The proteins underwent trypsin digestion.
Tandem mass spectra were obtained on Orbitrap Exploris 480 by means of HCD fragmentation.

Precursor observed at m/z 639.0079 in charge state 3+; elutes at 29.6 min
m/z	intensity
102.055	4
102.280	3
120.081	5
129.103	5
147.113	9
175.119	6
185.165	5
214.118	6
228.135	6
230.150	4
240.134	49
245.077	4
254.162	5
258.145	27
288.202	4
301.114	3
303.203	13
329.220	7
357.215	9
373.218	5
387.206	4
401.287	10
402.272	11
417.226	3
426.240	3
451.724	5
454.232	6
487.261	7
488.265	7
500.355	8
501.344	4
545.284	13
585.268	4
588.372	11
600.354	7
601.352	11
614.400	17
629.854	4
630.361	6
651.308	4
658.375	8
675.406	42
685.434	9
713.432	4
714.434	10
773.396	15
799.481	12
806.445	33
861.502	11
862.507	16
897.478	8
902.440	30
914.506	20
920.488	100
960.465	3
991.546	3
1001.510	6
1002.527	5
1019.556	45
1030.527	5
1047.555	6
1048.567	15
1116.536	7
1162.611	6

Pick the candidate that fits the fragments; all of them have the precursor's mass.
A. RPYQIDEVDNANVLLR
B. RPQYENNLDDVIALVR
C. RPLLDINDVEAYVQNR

RPYQIDEVDNANVLLR (A). Matched b and y ions per candidate: 19 for A, 3 for B and 3 for C.

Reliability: 0.99
Fragment ions: {"902.440": "b7", "914.506": "y8", "614.400": "y5", "773.396": "b6", "545.284": "b4", "799.481": "y7", "401.287": "y3", "685.434": "y6", "500.355": "y4", "658.375": "b5", "897.478": "y8-NH3", "1116.536": "b9", "1001.510": "b8", "175.119": "y1", "451.724": "b7^2+", "254.162": "b2", "288.202": "y2", "102.055": "Imm-E", "651.308": "b11^2+", "387.206": "b6^2+", "417.226": "b3", "301.114": "DNA internal"}
Probably co-isolated: GSIVNMSSVVGVK (2+, m/z 638.85): y1 147.113, b3 258.145, y3 303.203, b4 357.215, y4 402.272, y5 501.344, y6 588.372, y7 675.406, y8 806.445, y9 920.488, y10 1019.556